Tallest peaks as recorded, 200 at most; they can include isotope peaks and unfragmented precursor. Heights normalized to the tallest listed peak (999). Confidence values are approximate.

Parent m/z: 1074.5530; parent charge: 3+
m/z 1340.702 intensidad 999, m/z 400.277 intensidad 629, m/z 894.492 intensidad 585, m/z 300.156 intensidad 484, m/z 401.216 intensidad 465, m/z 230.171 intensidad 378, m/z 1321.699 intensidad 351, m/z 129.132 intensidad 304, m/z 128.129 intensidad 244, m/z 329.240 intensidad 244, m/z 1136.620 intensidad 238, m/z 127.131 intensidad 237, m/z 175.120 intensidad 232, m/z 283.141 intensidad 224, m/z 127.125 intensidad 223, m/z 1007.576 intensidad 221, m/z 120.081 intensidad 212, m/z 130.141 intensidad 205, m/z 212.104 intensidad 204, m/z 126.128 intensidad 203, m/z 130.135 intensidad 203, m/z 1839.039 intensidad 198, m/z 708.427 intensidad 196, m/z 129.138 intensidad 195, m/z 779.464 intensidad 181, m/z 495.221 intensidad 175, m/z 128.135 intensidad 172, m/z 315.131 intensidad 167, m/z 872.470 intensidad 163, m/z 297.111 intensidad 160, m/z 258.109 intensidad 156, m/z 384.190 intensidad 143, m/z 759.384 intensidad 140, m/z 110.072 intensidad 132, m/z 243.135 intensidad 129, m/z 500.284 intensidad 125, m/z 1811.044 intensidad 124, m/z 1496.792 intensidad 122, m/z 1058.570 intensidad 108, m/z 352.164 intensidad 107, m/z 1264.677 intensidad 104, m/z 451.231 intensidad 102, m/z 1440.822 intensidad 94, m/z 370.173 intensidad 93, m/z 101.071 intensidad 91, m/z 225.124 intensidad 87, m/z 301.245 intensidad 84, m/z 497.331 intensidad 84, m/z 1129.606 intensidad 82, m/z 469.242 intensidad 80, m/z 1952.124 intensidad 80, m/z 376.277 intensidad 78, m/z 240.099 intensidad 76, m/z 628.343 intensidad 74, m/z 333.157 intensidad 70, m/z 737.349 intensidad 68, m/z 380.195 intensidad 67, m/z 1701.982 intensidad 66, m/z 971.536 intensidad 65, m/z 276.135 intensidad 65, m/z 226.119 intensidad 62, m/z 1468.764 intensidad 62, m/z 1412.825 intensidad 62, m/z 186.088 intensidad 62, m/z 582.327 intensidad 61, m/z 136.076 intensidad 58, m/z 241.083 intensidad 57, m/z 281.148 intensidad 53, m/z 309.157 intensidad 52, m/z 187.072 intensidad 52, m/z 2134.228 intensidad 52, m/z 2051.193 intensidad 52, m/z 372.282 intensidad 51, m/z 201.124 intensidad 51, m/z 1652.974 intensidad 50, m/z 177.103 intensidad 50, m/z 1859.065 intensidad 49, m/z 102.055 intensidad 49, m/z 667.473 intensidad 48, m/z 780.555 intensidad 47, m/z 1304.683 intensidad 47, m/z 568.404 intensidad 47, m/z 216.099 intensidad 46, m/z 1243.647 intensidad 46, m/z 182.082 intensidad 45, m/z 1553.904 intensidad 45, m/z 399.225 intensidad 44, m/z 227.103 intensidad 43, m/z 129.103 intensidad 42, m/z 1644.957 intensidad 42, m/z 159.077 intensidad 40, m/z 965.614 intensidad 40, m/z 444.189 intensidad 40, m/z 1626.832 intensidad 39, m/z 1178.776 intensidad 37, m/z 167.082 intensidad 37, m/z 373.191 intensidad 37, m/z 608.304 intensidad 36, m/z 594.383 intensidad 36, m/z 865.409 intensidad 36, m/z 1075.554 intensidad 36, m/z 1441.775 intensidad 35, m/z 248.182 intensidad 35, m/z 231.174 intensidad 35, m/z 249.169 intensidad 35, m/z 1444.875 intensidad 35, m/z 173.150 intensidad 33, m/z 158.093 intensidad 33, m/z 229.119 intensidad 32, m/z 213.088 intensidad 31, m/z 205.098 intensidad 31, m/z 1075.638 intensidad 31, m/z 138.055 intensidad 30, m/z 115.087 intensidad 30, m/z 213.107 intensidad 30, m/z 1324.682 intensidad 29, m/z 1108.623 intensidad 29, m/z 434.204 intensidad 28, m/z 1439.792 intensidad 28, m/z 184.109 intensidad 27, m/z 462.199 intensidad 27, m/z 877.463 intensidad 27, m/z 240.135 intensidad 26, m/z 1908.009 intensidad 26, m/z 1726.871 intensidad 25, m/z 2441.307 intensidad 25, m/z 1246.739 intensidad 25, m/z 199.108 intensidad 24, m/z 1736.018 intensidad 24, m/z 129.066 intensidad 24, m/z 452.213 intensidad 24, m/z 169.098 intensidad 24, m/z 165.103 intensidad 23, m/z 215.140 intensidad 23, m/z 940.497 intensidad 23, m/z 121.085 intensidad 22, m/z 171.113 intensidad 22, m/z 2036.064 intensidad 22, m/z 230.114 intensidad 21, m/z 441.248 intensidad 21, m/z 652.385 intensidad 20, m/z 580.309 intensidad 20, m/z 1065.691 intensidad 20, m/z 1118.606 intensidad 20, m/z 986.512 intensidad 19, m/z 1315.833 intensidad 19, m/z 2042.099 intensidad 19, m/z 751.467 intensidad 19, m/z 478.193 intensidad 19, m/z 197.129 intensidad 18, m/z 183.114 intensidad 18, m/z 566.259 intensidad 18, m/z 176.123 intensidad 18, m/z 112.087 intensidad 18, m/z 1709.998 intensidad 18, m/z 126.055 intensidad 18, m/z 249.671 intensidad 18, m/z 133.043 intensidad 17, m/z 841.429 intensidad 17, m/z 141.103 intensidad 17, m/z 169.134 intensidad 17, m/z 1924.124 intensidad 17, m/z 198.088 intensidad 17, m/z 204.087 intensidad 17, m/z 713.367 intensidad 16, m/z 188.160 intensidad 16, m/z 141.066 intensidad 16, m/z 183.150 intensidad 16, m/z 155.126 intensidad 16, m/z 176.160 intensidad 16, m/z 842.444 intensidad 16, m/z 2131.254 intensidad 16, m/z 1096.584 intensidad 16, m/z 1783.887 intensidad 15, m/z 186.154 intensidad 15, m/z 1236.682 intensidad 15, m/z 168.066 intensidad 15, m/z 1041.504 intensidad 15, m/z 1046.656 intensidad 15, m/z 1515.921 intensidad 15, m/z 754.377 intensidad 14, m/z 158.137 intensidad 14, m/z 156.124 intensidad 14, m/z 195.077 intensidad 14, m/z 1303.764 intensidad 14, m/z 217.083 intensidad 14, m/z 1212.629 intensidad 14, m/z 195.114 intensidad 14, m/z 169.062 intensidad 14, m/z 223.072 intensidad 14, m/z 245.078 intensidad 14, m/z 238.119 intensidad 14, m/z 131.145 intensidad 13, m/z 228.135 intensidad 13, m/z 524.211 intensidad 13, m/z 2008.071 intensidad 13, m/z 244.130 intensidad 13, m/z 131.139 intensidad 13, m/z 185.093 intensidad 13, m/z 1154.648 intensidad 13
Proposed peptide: (+229.16)-VAPPNADLEQGFQEGVPNASVIMQVPER
Confidence: very strong, 99%
Mods: a TMT 6/10/11-plex tag on the N-terminus
Cleavages seen: 24 of 27
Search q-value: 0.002
Fragment annotation:
- 175.120: y1
- 401.216: y3
- 500.284: y4
- 628.343: y5
- 759.384: y6
- 380.195: y6^2
- 872.470: y7
- 971.536: y8
- 1058.570: y9
- 1129.606: y10
- 1243.647: y11
- 1340.702: y12
- 1496.792: y14
- 329.240: b1
- 400.277: b2
- 497.331: b3
- 594.383: b4
- 708.427: b5
- 779.464: b6
- 894.492: b7
- 1007.576: b8
- 1136.620: b9
- 1264.677: b10
- 1321.699: b11
- 1468.764: b12
- 158.093: y1-NH3
- 384.190: y3-NH3
- 1118.606: b9-H2O
- 1304.683: b11-NH3
- 301.245: a1
- 372.282: a2
- 751.467: a6
- 1108.623: a9
- 1236.682: a10
- 141.066: int(AS-H2O)
- 141.103: int(AP-CO)
- 159.077: int(AS)
- 169.098: int(AP)
- 169.134: int(VP-CO)
- 177.103: int(GF-CO)
- 184.109: int(PN-CO)
- 186.088: int(NA)
- 187.072: int(AD)
- 195.114: int(PP)
- 197.129: int(VP)
- 199.108: int(PE-CO)
- 201.124: int(DL-CO)
- 205.098: int(GF)
- 212.104: int(PN)
- 215.140: int(LE-CO)
- 225.124: int(LE-H2O)
- 227.103: int(PE)
- 228.135: int(QV)
- 229.119: int(DL)
- 230.114: int(EQ-CO)
- 240.099: int(EQ-H2O)
- 243.135: int(LE)
- 258.109: int(EQ)
- 276.135: int(FQ)
- 283.141: int(PNA)
- 300.156: int(ADL)
- 309.157: int(PPN)
- 315.131: int(EQG)
- 333.157: int(QGF)
- 370.173: int(PNAS)
- 373.191: int(IMQ)
- 462.199: int(EQGF)
- 469.242: int(PNASV)
- 495.221: int(PPNAD)
- 582.327: int(PNASVI)
- 608.304: int(PPNADL)
- 101.071: imm Q
- 102.055: imm E
- 112.087: imm R-NH3
- 120.081: imm F
- 230.171: cleaved tag
- 126.128: reporter
- 127.125: reporter
- 127.131: reporter
- 128.129: reporter
- 128.135: reporter
- 129.132: reporter
- 129.138: reporter
- 130.135: reporter
- 130.141: reporter
- 131.139: reporter
- 131.145: reporter
- 121.085: imm F M+1
- 176.123: y1 M+1
- 213.107: int(PN) M+1
- 231.174: cleaved tag M+1

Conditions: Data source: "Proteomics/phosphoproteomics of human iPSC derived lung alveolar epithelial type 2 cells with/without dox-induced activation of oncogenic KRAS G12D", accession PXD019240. The sample comes from Homo sapiens. Protein digestion was performed with trypsin. The instrument used was Q Exactive HF-X. Multiply charged fragments may be listed at their singly charged m/z, since the data were charge-deconvoluted.